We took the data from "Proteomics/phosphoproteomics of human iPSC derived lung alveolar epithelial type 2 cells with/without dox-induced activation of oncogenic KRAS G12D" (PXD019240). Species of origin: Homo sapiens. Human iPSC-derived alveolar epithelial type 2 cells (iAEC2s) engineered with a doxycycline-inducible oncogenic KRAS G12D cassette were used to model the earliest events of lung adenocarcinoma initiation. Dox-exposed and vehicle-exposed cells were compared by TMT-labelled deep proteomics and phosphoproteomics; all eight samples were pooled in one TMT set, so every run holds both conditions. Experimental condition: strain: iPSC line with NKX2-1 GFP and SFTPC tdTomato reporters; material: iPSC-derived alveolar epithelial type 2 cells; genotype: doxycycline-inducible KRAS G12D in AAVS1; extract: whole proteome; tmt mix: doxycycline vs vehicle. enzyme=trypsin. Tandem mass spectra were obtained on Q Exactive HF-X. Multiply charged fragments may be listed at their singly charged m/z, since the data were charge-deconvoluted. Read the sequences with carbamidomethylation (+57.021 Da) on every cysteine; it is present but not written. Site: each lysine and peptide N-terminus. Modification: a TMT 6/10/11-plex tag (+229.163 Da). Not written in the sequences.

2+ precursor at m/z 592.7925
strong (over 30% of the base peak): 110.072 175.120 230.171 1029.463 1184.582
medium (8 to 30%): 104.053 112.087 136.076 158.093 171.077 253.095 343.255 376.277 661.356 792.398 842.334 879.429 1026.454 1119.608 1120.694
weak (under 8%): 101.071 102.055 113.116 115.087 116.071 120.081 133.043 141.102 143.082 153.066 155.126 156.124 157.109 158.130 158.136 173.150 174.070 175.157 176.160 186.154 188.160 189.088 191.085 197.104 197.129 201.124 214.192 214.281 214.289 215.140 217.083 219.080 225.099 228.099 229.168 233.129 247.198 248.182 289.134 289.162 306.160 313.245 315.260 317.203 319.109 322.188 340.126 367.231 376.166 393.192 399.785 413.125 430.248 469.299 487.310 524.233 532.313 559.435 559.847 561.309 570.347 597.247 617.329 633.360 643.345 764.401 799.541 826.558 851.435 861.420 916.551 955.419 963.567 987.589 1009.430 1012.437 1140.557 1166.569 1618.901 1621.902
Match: LGCTMSMR
Confidence in the match: very strong
Cleavages seen: 5 of 7; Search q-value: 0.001; Stretches of unproven order: G2-T4
Fragment matches:
Imm-M 104.053
Imm-R-NH3 112.087
Imm-C(cam) 133.043
y1-H2O 157.109
y1-NH3 158.093
y1 175.120
intact tag 230.171
y2-NH3 289.134
y2 306.160
a1 315.260
internal GCT 319.109
b1 343.255
y3-NH3 376.166
y3 393.192
y4 524.233
a3 532.313
a4 633.360
b4-H2O 643.345
b4 661.356
a5 764.401
b5 792.398
y7 842.334
a6 851.435
b6-H2O 861.420
b6 879.429
precursor 1184.582